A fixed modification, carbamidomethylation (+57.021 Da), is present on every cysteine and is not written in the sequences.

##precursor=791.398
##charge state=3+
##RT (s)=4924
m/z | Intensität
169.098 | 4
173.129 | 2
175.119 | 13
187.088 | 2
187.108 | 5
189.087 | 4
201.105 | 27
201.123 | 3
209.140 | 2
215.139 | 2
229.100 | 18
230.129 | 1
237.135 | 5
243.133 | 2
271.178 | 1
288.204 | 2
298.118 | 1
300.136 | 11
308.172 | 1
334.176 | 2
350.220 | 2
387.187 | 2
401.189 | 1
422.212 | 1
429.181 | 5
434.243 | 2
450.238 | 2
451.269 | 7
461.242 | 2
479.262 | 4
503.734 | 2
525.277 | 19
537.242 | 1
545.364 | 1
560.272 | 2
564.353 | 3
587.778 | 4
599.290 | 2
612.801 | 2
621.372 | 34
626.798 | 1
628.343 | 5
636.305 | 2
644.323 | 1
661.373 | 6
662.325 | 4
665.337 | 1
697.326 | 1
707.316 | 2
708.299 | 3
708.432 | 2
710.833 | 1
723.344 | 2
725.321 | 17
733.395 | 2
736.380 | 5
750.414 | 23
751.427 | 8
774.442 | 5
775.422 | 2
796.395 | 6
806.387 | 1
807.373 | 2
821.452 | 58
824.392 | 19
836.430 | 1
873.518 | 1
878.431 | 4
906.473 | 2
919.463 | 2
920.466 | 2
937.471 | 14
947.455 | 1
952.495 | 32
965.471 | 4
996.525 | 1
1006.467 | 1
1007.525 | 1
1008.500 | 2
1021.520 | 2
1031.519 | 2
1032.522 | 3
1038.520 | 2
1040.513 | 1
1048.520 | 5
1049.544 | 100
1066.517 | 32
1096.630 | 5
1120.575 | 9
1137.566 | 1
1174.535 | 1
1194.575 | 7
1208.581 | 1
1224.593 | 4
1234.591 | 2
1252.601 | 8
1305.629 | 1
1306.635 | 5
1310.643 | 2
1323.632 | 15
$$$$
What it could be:
1. TSDNGIHVLEWAPMAEGIYLR (confidence 99%)
Mods: none
Elemental formula: C106H162N28O32S
Calculated monoisotopic mass: 2371.1631 Da
Intensity explained: 82%
Measured neutral mass: 2371.172 Da
Residues the ladder does not order: T1-S2, D3-H7
Fragment matches: 169.098: int AP; 175.119: y1; 189.087: b2; 201.105: int PM-CO; 209.140: int HV-CO; 215.139: int LE-CO; 229.100: int PM; 237.135: int HV; 243.133: int LE; 271.178: y2-NH3; 288.204: y2; 300.136: int APM; 308.172: int GIH; 334.176: int GIY; 350.220: int IHV; 422.212: int NGIH; 429.181: int PMAE; 434.243: y3-NH3; 451.269: y3; 479.262: int HVLE; 525.277: y9^2; 564.353: y4; 599.290: int PMAEGI; 621.372: y5; 626.798: b11^2; 662.325: b12^2; 697.326: a7; 707.316: b7-H2O; 708.299: b7-NH3; 725.321: b7; 733.395: y6-NH3; 750.414: y6; 796.395: a8; 806.387: b8-H2O; 807.373: b8-NH3; 821.452: y7; 824.392: b8; 919.463: b9-H2O; 920.466: b9-H2O isotope; 937.471: b9; 952.495: y8; 1031.519: y9-H2O; 1032.522: y9-NH3; 1038.520: a10; 1048.520: b10-H2O; 1049.544: y9; 1066.517: b10; 1120.575: y10; 1224.593: a11; 1234.591: b11-H2O; 1252.601: b11; 1305.629: b12-H2O; 1323.632: b12

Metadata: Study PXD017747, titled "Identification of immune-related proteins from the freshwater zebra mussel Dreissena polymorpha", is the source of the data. Source species: Dreissena polymorpha. enzyme=trypsin. The mass spectrometer was Q Exactive HF.